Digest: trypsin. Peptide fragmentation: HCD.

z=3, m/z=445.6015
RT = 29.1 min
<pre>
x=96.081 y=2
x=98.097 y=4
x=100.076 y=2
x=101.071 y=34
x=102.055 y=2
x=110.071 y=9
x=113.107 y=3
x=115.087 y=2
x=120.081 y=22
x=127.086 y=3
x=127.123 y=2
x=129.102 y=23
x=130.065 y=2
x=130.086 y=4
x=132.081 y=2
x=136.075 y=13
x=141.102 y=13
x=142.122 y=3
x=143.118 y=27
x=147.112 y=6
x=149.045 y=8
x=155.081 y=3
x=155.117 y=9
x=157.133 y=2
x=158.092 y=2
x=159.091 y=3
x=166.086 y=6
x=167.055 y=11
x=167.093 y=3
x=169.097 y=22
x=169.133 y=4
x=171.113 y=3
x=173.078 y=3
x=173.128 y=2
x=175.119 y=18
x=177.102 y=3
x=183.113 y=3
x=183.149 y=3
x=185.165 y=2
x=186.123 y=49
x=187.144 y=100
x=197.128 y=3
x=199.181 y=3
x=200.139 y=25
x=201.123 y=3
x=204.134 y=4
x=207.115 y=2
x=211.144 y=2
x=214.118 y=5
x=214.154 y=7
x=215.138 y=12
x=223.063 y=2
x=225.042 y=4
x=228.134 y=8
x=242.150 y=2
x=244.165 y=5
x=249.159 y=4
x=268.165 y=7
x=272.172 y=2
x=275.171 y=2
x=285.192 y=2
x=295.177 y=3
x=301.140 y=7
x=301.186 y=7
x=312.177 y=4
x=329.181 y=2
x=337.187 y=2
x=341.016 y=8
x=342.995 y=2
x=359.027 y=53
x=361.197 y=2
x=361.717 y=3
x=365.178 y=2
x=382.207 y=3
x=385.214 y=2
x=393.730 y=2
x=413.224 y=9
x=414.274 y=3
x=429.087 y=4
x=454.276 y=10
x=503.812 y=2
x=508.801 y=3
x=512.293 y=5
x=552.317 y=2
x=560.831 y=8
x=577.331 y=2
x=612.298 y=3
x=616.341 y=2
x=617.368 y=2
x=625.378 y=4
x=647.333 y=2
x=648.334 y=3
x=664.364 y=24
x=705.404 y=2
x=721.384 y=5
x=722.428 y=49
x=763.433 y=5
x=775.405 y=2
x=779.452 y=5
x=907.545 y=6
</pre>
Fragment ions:
- imm. H, 110.071
- y1-NH3+, 158.092
- y1+, 175.119
- a2+, 187.144
- b2-H2O+, 197.128
- y3++, 207.115
- b2+, 215.138
- a3+, 301.186
- y2+, 312.177
- b3+, 329.181
- y6++, 361.717
- y3+, 413.224
- y7++, 454.276
- y8++, 503.812
- y4+, 512.293
- y9-NH3++, 552.317
- y9++, 560.831
- y10++, 617.368
- y5+, 625.378
- y6-NH3+, 705.404
- y6+, 722.428
- y7+, 907.545
Rank 1: TLNVK(cam)PLVTHR
Match probability: 0.90
Other contenders: none found
Chemical formula: C59H103N19O16 | Calculated monoisotopic mass: 1333.7830 Da | Backbone bonds with an ion: 10 of 10 | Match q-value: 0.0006 | Measured neutral mass: 1333.783 Da | Residues the ladder does not order: none